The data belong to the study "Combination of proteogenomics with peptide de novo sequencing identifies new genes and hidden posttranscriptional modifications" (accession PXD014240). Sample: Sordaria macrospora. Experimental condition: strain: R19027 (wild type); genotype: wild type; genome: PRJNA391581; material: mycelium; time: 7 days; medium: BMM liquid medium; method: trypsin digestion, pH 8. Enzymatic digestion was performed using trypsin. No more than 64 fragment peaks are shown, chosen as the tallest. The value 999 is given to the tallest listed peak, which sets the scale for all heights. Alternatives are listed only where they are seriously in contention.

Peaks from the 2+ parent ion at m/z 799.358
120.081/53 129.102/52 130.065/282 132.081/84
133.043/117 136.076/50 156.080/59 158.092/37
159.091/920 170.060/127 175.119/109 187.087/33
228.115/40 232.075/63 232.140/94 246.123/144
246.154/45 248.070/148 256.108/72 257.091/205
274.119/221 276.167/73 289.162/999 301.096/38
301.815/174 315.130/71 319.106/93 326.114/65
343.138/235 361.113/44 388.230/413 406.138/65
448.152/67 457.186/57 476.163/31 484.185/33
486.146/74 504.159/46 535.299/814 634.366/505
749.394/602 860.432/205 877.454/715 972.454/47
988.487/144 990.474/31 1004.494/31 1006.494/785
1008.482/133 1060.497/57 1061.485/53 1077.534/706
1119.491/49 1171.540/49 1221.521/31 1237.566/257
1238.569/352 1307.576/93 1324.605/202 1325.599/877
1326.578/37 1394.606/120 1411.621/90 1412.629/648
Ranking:
1) WSSC(+57.02)AEQDVFVGGR [secure, 99%]
Molecular formula: C68H100N20O23S
Calculated mass: 1596.6991 Da
Bonds covered: 13 of 13
Observed mass: 1596.701 Da
Stretches of unproven order: none
Peaks accounted for: y3 at 289.162, immonium W at 159.091, y5 at 535.299, y9 at 1006.494, y8 at 877.454, y10 at 1077.534, y7 at 749.394, y6 at 634.366, y4 at 388.230, y11 13C at 1238.569, y11 at 1237.566, b3-H2O at 343.138, b2 at 274.119, y8-NH3 at 860.432, y12 at 1324.605, SC(+57.02) internal at 248.070, y9-H2O at 988.487, a2 at 246.123, y13-NH3 at 1394.606, immonium C(cam) at 133.043, y1 at 175.119, y2 at 232.140, y12-NH3 at 1307.576, SC(+57.02)A internal at 319.106, y13 at 1411.621, b2-H2O at 256.108, SC(+57.02)AE internal at 448.152, SSC(+57.02)A internal at 406.138, C(+57.02)A internal at 232.075, y10-NH3 at 1060.497, immonium F at 120.081, SC(+57.02)A-H2O internal at 301.096, y1-NH3 at 158.092